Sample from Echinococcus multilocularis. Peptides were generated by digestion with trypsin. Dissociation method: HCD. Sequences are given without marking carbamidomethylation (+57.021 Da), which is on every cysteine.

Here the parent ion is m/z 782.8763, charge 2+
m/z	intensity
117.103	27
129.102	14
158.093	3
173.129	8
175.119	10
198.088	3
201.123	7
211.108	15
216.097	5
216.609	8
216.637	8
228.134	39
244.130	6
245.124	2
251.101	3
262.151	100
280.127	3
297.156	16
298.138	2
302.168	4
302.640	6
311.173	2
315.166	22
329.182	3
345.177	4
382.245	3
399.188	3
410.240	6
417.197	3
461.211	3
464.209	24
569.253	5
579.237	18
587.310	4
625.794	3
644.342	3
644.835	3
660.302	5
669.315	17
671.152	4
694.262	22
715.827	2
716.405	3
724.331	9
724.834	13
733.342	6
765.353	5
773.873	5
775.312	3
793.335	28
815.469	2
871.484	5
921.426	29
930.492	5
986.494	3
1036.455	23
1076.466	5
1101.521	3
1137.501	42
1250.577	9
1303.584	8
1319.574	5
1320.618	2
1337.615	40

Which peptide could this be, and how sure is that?
- VQSLTDKVDDSDSR: 99%

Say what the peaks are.
y(1) 175.119 | y(2) 262.151 | y(4) 464.209 | y(5) 579.237 | y(6) 694.262 | y(7) 793.335 | y(8) 921.426 | y(8)(2+) 461.211 | y(9) 1036.455 | y(10) 1137.501 | y(10)(2+) 569.253 | y(11) 1250.577 | y(11)(2+) 625.794 | y(12) 1337.615 | y(12)(2+) 669.315 | y(13)(2+) 733.342 | b(2) 228.134 | b(3) 315.166 | b(8) 871.484 | b(12) 1303.584 | y(1)-NH3 158.093 | y(2)-NH3 245.124 | y(7)-H2O 775.312 | y(12)-H2O(2+) 660.302 | y(13)-H2O(2+) 724.331 | y(13)-NH3(2+) 724.834 | b(2)-NH3 211.108 | b(3)-H2O 297.156 | b(3)-NH3 298.138 | b(4)-H2O 410.240 | precursor-H2O(2+) 773.873 | SL-CO internal 173.129 | QS-H2O internal 198.088 | SL internal 201.123 | QS internal 216.097 | DK internal 244.130 | SLT internal 302.168 | QSL-H2O internal 311.173 | QSL internal 329.182 | TDK internal 345.177 | SLTD internal 417.197